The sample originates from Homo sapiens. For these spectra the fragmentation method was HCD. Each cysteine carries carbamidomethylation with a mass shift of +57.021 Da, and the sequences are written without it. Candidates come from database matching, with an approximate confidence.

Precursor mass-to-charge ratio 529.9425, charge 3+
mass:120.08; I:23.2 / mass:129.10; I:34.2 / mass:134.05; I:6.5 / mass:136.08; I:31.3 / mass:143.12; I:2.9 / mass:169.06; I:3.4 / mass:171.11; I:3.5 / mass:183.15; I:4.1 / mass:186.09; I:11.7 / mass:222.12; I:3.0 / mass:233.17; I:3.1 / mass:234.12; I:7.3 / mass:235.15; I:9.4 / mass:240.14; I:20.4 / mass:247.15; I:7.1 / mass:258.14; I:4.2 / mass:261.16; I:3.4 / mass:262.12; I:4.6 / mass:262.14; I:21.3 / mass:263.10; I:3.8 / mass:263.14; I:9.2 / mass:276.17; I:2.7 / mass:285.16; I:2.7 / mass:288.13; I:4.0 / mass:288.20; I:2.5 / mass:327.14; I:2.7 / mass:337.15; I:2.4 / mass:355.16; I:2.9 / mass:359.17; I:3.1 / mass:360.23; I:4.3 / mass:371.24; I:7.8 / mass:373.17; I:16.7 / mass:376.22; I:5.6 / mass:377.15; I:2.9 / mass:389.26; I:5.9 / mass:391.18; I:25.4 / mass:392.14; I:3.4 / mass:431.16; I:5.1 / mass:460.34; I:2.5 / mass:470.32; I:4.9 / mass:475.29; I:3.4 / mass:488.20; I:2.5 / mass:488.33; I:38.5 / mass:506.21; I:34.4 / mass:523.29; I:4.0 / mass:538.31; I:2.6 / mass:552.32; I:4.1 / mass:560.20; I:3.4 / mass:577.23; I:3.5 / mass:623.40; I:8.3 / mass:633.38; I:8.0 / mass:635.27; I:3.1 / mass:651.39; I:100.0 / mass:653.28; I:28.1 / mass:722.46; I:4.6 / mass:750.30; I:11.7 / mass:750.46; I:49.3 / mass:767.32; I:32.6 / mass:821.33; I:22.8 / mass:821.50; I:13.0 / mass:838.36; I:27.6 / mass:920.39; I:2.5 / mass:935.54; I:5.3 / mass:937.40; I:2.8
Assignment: KFLVYVANFDEKD (99%)
Modified residues: none; Monoisotopic mass: 1586.7981 Da; Explained intensity: 87%; Cleavages seen: 11 of 12; Protein: Rab GDP dissociation inhibitor beta (GDI2, P50395); Location: 142-154; Species: Homo sapiens; Stretches of unproven order: K1-F2
Matched peaks:
120.08,imm. F
134.05,y1
136.08,imm. Y
143.12,VA-CO internal
171.11,VA internal
186.09,AN internal
233.17,FL-CO internal
234.12,NF-CO internal
235.15,VY-CO internal
240.14,EK-H2O internal
258.14,EK internal
261.16,FL internal
262.12,NF internal
262.14,y2
263.10,FD internal
263.14,VY internal
276.17,b2
285.16,VAN internal
327.14,y5(2+)
360.23,FLV internal
371.24,b3-H2O
373.17,y3-H2O
376.22,LVY internal
377.15,NFD internal
389.26,b3
391.18,y3
470.32,b4-H2O
475.29,LVYV internal
488.20,y4-H2O
488.33,b4
506.21,y4
523.29,FLVY internal
623.40,a5
633.38,b5-H2O
635.27,y5-H2O
651.39,b5
653.28,y5
722.46,a6
750.30,y6-NH3
750.46,b6
767.32,y6
821.33,y7-NH3
821.50,b7
838.36,y7
935.54,b8